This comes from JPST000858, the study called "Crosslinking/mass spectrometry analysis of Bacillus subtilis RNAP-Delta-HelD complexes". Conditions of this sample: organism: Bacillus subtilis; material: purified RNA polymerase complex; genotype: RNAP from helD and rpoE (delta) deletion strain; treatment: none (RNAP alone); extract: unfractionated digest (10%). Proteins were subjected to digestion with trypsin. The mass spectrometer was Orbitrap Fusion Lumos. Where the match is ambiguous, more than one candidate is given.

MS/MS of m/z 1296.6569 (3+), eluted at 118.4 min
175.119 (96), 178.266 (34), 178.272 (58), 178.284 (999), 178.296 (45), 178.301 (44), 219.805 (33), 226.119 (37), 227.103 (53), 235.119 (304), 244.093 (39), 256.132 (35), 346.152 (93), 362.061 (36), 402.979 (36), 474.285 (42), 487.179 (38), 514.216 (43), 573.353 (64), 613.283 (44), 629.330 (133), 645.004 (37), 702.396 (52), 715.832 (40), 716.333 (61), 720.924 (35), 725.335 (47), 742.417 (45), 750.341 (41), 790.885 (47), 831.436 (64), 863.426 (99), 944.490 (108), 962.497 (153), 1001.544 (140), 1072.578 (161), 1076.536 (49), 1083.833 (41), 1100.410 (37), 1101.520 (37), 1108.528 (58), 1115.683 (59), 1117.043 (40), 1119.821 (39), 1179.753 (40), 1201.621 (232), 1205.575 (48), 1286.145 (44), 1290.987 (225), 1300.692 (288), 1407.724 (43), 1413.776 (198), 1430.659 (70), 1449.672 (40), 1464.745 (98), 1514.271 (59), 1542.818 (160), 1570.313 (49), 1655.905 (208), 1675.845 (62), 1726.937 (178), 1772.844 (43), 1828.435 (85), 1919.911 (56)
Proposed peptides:
1. HPETGEVLVNENELIDEDKAIEIVEAGIEEVWIR	low, 50%
2. HPETGEVLVNENELIDEDKALEIVEAGIEEVWIR	low, 50%
The sequence fits with Ile and with Leu.
Observed mass: 3886.949 Da
Fragment matches (best match): 175.12 -> y(1); 227.10 -> internal PE; 235.12 -> b(2); 244.09 -> internal NE; 346.15 -> b(3)-H2O; 474.29 -> y(3); 487.18 -> internal NENE; 514.22 -> internal PETGE; 573.35 -> y(4); 613.28 -> internal PETGEV; 702.40 -> y(5); 715.83 -> b(13)-H2O++; 716.33 -> b(13)-H2O++ M+1; 750.34 -> b(7); 831.44 -> y(6); 863.43 -> b(8); 944.49 -> b(9)-H2O; 962.50 -> b(9); 1001.54 -> y(8); 1072.58 -> y(9); 1076.54 -> b(10); 1108.53 -> b(20)-NH3++; 1117.04 -> b(20)++; 1201.62 -> y(10); 1205.58 -> b(11); 1290.99 -> parent-NH3+++; 1300.69 -> y(11); 1413.78 -> y(12); 1430.66 -> b(13)-H2O; 1542.82 -> y(13); 1655.91 -> y(14); 1726.94 -> y(15); 1772.84 -> b(16)-NH3